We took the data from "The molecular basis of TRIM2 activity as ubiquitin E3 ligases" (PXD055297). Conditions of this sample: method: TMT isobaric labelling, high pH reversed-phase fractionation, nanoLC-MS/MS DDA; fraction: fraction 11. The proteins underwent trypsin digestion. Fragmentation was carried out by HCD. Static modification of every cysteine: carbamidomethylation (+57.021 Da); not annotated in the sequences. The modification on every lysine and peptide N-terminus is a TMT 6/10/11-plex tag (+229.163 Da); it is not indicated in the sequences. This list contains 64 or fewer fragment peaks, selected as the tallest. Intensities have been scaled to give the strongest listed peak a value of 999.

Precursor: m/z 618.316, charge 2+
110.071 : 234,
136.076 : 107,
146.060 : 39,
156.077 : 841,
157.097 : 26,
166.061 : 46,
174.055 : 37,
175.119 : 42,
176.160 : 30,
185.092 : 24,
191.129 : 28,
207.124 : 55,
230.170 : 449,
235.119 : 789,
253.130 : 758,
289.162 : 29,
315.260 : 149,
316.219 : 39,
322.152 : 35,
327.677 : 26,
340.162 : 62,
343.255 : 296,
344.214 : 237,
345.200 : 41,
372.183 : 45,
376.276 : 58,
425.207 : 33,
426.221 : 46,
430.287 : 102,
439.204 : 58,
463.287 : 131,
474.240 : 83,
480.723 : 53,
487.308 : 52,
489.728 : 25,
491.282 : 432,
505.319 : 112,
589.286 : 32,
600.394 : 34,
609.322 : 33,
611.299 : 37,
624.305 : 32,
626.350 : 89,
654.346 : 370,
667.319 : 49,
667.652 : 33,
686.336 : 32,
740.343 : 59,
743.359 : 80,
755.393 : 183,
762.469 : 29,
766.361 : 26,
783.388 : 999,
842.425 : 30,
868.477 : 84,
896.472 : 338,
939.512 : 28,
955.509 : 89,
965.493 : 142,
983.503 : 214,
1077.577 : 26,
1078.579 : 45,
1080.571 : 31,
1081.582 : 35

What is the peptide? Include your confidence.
{"NFYELSPH": 0.99}

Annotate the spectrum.
b(4)	783.388
y(1)	156.077
y(2)-H2O	235.119
y(2)	253.130
intact tag	230.170
b(2)	491.282
b(3)	654.346
b(5)	896.472
b(1)	344.214
Imm-H	110.071
b(6)	983.503
a(4)	755.393
b(6)-H2O	965.493
a(2)	463.287
Imm-Y	136.076
a(3)	626.350
a(6)	955.509
a(5)	868.477
y(3)	340.162
a(1)	316.219
y(3)-H2O	322.152
internal SP-CO	157.097
b(4)-NH3	766.361
internal SP	185.092